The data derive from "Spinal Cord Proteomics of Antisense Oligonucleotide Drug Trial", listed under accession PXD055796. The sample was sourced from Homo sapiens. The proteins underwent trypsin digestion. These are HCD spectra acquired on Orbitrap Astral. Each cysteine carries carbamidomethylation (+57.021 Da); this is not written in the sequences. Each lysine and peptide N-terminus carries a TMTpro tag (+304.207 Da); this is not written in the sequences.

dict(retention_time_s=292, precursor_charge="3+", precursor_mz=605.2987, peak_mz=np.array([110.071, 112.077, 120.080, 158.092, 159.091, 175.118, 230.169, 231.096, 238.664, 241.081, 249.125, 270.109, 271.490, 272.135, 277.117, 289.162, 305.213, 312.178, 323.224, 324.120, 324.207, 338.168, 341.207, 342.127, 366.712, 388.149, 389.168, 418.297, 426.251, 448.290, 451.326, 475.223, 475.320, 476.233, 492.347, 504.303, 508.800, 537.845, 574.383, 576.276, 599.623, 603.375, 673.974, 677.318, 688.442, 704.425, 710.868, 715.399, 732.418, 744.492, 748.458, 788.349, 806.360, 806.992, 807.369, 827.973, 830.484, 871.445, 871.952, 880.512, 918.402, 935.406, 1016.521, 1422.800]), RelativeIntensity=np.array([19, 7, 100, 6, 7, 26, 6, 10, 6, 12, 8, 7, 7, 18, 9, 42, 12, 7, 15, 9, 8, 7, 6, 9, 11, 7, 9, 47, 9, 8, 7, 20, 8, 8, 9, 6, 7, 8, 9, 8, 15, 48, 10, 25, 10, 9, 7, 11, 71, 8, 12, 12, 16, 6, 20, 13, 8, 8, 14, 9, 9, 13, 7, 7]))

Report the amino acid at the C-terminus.
Arginine, R.

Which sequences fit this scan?
LGQEFEETTADNR
Estimated confidence: near certain

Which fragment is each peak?
imm(F) = 120.080, y1-NH3 = 158.092, y1 = 175.118, int(ET) = 231.096, int(EF-CO) = 249.125, y2-NH3 = 272.135, int(EF) = 277.117, y2 = 289.162, tag ion = 305.213, int(TTAD) = 389.168, b1 = 418.297, y4 = 475.223, b2 = 475.320, y5 = 576.276, precursor-NH3^3 = 599.623, b3 = 603.375, y6 = 677.318, a4 = 704.425, b4 = 732.418, y7-H2O = 788.349, y7 = 806.360, y8 = 935.406

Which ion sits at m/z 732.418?
m/z 732.418 is assigned as b4, that is, the first 4 residues (LGQE), charge 1+.

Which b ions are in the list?
b1, b2, b3 and b4.